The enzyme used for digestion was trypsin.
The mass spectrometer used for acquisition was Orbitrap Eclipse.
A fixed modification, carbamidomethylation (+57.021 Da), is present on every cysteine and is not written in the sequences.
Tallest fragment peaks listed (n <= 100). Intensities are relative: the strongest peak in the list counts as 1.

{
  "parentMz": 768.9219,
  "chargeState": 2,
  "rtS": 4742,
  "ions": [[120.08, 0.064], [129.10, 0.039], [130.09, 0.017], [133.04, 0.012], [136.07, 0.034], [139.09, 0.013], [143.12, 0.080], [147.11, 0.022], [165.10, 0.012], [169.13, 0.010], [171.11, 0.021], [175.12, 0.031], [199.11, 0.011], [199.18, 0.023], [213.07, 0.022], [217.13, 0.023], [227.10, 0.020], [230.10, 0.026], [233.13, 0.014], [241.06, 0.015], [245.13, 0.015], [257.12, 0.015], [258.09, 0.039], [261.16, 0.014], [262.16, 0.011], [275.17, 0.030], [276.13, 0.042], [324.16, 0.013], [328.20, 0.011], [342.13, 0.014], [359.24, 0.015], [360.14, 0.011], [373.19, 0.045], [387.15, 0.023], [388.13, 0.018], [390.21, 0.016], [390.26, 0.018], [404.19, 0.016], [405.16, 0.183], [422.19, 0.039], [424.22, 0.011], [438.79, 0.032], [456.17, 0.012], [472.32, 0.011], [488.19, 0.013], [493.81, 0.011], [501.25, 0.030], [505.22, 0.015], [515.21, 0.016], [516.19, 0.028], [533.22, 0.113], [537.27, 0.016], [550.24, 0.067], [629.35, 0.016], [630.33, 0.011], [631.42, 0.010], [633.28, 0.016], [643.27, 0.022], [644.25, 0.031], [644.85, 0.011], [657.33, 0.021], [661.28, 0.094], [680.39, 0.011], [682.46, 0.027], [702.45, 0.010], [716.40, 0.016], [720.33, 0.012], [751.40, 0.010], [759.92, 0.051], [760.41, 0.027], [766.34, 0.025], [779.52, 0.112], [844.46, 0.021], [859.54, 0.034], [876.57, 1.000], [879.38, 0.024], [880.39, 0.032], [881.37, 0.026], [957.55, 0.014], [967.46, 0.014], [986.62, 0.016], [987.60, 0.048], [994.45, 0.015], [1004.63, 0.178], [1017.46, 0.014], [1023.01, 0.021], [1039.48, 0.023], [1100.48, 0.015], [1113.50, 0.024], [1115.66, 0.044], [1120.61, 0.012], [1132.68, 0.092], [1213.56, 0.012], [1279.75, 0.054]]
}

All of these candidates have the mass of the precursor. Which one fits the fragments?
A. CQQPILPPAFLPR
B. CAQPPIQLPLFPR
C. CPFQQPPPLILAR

Answer: C, CPFQQPPPLILAR. Matched b and y ions: 1 for A, 2 for B and 15 for C.

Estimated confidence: confident
Fragment assignments:
120.08	F immonium
133.04	a1
175.12	y1
217.13	int. PF-CO
230.10	a2
245.13	int. PF
257.12	int. QQ
258.09	b2
276.13	int. FQ
359.24	y3
373.19	int. PFQ
387.15	b3-H2O
390.26	y7²⁺
404.19	int. FQQ
405.16	b3
438.79	y8²⁺
472.32	y4
501.25	int. PFQQ
505.22	a4
515.21	b4-H2O
516.19	b4-NH3
533.22	b4
631.42	int. PPPLIL
633.28	a5
643.27	b5-H2O
644.25	b5-NH3
661.28	b5
680.39	y12-NH3²⁺
682.46	y6
759.92	parent-H2O²⁺
760.41	parent-NH3²⁺
779.52	y7
859.54	y8-NH3
876.57	y8
987.60	y9-NH3
1004.63	y9
1115.66	y10-NH3
1132.68	y10
1279.75	y11